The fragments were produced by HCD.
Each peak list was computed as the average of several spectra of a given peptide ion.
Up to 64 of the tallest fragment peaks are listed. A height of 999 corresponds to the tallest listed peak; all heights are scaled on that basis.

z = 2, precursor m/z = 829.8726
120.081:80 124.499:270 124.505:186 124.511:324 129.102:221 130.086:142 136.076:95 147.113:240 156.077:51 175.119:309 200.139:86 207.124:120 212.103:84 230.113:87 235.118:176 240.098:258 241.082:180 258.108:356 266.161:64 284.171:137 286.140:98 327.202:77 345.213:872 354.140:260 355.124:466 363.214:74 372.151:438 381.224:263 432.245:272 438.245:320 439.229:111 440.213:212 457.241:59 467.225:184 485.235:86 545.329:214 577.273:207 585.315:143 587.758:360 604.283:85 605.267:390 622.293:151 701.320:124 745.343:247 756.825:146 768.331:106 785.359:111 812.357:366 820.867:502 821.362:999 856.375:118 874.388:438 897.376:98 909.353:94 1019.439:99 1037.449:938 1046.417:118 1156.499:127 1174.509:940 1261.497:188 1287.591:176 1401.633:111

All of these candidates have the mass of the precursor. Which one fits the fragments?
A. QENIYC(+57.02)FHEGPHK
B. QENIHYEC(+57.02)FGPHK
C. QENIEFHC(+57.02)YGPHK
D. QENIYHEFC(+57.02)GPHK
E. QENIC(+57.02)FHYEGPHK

B, namely QENIHYEC(+57.02)FGPHK. Totals of matched b and y ions: 13 for A, 19 for B, 13 for C, 16 for D and 13 for E.

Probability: 0.99
Labelled peaks: {"imm(F)": 120.081, "y1-18": 129.102, "y1-17": 130.086, "imm(Y)": 136.076, "y1": 147.113, "internal PH-28": 207.124, "a2": 230.113, "internal PH": 235.118, "b2-18": 240.098, "b2-17": 241.082, "b2": 258.108, "y2-18": 266.161, "y2": 284.171, "b3-18": 354.140, "b3-17": 355.124, "y3-18": 363.214, "b3": 372.151, "y3": 381.224, "y4": 438.245, "a4": 457.241, "b4-18": 467.225, "b4": 485.235, "y5": 585.315, "y9^2+": 587.758, "b5-18": 604.283, "b5-17": 605.267, "b5": 622.293, "y11^2+": 701.320, "y6": 745.343, "b12^2+": 756.825, "b6-17": 768.331, "b6": 785.359, "precursor-18^2+": 820.867, "precursor-17^2+": 821.362, "y7-18": 856.375, "y7": 874.388, "b7-17": 897.376, "y8-18": 1019.439, "y8": 1037.449, "y9-18": 1156.499, "y9": 1174.509, "b10-17": 1261.497, "y10": 1287.591, "y11": 1401.633}